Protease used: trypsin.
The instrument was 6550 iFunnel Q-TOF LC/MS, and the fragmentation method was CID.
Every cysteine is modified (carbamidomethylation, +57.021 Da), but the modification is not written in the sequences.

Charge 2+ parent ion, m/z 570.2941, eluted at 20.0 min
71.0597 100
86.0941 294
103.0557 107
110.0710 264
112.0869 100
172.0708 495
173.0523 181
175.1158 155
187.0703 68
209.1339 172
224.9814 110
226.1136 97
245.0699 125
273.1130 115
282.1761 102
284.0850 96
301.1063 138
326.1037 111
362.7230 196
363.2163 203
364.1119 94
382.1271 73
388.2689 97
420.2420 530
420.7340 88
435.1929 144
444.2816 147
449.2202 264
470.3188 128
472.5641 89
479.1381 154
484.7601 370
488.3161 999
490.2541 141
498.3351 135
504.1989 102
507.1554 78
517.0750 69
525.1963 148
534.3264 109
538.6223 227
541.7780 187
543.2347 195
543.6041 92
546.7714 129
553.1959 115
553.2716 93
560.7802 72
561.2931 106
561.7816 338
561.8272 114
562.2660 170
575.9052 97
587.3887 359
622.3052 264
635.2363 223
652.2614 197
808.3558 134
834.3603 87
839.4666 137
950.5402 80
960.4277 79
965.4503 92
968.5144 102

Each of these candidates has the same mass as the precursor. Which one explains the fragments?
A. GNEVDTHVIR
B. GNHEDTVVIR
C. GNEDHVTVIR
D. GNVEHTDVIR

Answer: C

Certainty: confident
Fragment ions: imm L/I = 86.0941, imm H = 110.0710, imm R-NH3 = 112.0869, b2 = 172.0708, y1 = 175.1158, a3 = 273.1130, b3-NH3 = 284.0850, b3 = 301.1063, y6^2+ = 362.7230, y7^2+ = 420.2420, y8^2+ = 484.7601, y4 = 488.3161, y9^2+ = 541.7780, b5 = 553.1959, precursor-H2O^2+ = 561.2931, precursor-NH3^2+ = 561.7816, y5 = 587.3887, b6-NH3 = 635.2363, b6 = 652.2614, b8-H2O = 834.3603, y7 = 839.4666, b9 = 965.4503, y8 = 968.5144